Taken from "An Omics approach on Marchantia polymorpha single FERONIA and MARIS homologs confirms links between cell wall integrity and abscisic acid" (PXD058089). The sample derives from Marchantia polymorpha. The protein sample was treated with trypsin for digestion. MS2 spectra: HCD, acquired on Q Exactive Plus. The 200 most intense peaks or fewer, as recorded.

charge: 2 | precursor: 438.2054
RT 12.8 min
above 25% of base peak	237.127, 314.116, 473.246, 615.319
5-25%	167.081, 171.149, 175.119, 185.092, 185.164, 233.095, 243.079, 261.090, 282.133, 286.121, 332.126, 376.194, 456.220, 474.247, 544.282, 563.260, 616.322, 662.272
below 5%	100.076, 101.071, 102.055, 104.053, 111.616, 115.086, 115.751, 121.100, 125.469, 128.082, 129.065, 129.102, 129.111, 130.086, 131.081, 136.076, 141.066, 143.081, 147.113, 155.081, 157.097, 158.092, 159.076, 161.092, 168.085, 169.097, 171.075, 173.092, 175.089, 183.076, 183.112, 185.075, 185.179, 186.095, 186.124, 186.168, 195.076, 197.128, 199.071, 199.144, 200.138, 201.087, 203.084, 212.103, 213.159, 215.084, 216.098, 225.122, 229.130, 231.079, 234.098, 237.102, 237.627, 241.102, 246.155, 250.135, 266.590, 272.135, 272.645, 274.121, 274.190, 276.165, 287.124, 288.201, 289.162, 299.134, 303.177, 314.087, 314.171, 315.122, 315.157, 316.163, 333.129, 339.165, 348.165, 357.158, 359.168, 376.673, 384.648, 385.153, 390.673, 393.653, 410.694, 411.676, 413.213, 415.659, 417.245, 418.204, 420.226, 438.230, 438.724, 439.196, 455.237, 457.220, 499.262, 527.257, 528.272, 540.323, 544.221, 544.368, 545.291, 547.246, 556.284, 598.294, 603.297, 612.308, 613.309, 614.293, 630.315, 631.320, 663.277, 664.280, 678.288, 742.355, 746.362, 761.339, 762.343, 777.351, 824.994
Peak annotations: 102.055: a1, 104.053: M immonium, 115.086: internal-AA-CO, 143.081: internal-AA, 157.097: internal-PS-CO, 158.092: y1-NH3, 167.081: internal-PS-H2O, 168.085: internal-PS-H2O M+1, 169.097: internal-AP, 175.089: internal-MA-CO, 175.119: y1, 185.092: internal-PS, 186.095: internal-PS M+1, 203.084: internal-MA, 233.095: a2, 234.098: a2 M+1, 237.127: y4²⁺, 237.627: y4²⁺ M+1, 243.079: b2-H2O, 261.090: b2, 272.135: y2-NH3, 272.645: y5²⁺, 274.121: internal-MAA, 289.162: y2, 299.134: internal-PSN, 314.116: b3-H2O, 315.122: b3-H2O M+1, 332.126: b3, 333.129: b3 M+1, 359.168: y3-NH3, 376.194: y3, 385.153: b4-H2O, 455.237: y4-H2O, 456.220: y4-NH3, 457.220: y4-NH3 M+1, 473.246: y4, 474.247: y4 M+1, 527.257: y5-NH3, 544.282: y5, 598.294: y6-NH3, 615.319: y6, 616.322: y6 M+1, 746.362: y7
Peptide call: EMAAPSNR
How sure: 99%
PTMs: none; Precursor error: -0.5 ppm; Cleavages seen: 7 of 7; Order taken from the database: none